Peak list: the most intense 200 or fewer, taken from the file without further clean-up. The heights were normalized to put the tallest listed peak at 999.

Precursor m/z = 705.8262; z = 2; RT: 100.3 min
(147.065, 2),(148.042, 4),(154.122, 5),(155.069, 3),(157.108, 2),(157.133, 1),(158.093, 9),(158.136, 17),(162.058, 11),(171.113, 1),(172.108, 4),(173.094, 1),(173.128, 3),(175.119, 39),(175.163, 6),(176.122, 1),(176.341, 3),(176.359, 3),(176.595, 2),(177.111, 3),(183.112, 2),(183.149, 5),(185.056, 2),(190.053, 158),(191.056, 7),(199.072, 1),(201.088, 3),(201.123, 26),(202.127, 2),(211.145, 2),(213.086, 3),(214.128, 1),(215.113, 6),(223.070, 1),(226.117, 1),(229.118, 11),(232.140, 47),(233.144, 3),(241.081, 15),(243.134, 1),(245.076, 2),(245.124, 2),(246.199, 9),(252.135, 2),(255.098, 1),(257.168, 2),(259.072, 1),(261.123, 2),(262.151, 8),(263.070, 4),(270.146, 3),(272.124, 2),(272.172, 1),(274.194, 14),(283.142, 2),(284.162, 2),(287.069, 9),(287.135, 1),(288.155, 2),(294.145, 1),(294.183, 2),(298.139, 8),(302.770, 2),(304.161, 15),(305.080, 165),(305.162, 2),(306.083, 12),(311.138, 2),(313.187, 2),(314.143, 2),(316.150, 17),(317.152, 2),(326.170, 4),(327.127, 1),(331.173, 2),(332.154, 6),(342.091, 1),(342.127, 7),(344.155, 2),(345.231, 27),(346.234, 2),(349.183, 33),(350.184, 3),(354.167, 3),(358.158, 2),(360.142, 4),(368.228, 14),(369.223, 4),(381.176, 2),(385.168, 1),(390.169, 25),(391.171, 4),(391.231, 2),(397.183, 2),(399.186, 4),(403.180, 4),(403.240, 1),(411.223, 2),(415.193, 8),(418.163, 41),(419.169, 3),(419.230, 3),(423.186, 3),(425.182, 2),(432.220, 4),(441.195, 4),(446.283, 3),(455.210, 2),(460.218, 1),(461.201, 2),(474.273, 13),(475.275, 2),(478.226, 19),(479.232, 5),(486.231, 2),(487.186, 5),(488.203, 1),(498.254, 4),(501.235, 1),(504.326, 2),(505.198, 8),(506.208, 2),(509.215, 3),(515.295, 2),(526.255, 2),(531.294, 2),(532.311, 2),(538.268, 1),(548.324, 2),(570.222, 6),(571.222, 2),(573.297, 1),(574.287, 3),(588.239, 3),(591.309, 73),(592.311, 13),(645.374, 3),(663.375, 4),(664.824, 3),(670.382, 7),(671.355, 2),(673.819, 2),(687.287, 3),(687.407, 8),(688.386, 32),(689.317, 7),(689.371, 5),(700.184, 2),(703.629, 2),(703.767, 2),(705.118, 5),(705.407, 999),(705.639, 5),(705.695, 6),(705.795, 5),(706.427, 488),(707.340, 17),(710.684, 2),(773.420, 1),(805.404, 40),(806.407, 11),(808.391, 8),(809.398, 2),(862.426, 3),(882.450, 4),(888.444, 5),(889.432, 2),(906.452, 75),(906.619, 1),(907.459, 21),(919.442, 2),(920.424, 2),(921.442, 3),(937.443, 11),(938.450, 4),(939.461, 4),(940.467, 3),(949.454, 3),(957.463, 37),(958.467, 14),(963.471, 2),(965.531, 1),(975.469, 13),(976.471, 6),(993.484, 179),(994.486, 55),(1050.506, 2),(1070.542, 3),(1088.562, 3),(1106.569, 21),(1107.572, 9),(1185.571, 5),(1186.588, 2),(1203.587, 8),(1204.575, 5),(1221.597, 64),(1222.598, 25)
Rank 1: (ac)-M(ox)DLSTVDLESSR
Chance of being right: 0.99
Chemical formula: C56H95N15O25S | Calculated monoisotopic mass: 1409.6344 Da | Precursor error: +2.4 ppm | Share of listed intensity explained: 39% | Backbone bonds with an ion: 10 of 11 | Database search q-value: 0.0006 | From protein: Uncharacterized protein (CHLRE_12g535650v5, A8IVK8) | Residues: 1-12 | Organism: Chlamydomonas reinhardtii | Measured neutral mass: 1409.638 Da | Residues whose order the peaks leave open: V6-D7
Peak assignments:
y9	993.484
b2	305.080
b1	190.053
y8	906.452
y5	591.309
y11	1221.597
y9 isotope	994.486
b3	418.163
y7	805.404
y1	175.119
y3	349.183
int(LS)	201.123
y11 isotope	1222.598
a3	390.169
y8 isotope	907.459
y10	1106.569
y4	478.226
int(DLS)	316.150
b2-64	241.081
y9-18	975.469
y5 isotope	592.311
b2 isotope	306.083
int(DL)	229.118
y7 isotope	806.407
a1	162.058
y10 isotope	1107.572
b2-18	287.069
y1-17	158.093
b4	505.198
int(DLS-18)	298.139
y11-18	1203.587
y2	262.151
b1 isotope	191.056
y3-17	332.154
y9-18 isotope	976.471
y4 isotope	479.232
y11-17	1204.575
b4-18	487.186
y8-18	888.444
int(STVD)	403.180
a3 isotope	391.171
b4-64	441.195
b3-64	354.167
y10-18	1088.562
b3 isotope	419.169
b5-18	588.239
int(LS-28)	173.128
int(STV-18)	270.146
y3 isotope	350.184
y5-17	574.287
int(DLE)	358.158
y2-17	245.124
y1-18	157.108
int(DLS) isotope	317.152
int(STV)	288.155
y4-17	461.201
int(LS) isotope	202.127
y3-18	331.173
y8-17	889.432
int(LS-18)	183.112
y4-18	460.218
y5-18	573.297
y1 isotope	176.122
int(LE)	243.134

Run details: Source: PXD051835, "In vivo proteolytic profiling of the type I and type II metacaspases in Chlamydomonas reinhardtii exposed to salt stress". Species of origin: Chlamydomonas reinhardtii. Sample details: material: cells; extract: N-terminal peptides enriched by strong cation exchange; mix: wild type (light label) and metacaspase mutant (heavy label). The proteins had been digested by trypsin. Spectra were acquired by HCD fragmentation; the instrument was Q Exactive HF.